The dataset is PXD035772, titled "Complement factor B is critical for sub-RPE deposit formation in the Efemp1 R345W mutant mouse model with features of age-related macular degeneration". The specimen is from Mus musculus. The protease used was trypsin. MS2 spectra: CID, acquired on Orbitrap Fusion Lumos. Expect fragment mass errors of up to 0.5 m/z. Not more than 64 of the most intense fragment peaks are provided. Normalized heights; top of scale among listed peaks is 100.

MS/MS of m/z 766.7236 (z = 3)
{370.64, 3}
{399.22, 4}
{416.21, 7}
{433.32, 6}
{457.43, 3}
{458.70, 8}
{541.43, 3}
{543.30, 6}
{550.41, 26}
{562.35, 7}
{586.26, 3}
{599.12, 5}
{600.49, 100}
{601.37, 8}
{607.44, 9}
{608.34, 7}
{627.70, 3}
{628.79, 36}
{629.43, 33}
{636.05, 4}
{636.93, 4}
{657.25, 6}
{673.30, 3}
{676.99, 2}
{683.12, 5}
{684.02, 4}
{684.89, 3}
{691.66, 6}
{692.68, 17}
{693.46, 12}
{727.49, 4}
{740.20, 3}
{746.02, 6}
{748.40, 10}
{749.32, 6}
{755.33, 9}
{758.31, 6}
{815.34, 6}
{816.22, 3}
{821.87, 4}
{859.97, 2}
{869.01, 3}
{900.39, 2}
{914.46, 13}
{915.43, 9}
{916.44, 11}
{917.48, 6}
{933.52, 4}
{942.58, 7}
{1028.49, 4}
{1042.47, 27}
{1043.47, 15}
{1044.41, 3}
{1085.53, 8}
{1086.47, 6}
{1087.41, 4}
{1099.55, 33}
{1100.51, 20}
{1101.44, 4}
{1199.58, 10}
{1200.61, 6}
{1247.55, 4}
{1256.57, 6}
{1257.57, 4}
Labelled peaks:
433.32  y2
562.35  y3
748.40  y5
916.44  y7
458.70  y7^2
1199.58  y10
600.49  y10^2
1256.57  y11
628.79  y11^2
692.68  y12^2
586.26  b4
657.25  b5
758.31  b6
815.34  b7
914.46  b8
1042.47  b9
1099.55  b10
550.41  b10^2
869.01  b17^2
673.30  y4-18
816.22  b7+i
915.43  b8+i
917.48  y7+i
1043.47  b9+i
1100.51  b10+i
1200.61  y10+i
1257.57  y11+i
Candidates, best first:
* (+229.16)-GEP(+15.99)GATGVQGP(+15.99)P(+15.99)GPAGEEGK(+229.16) (0.70)
* anything else (0.30)
Measured neutral mass: 2297.149 Da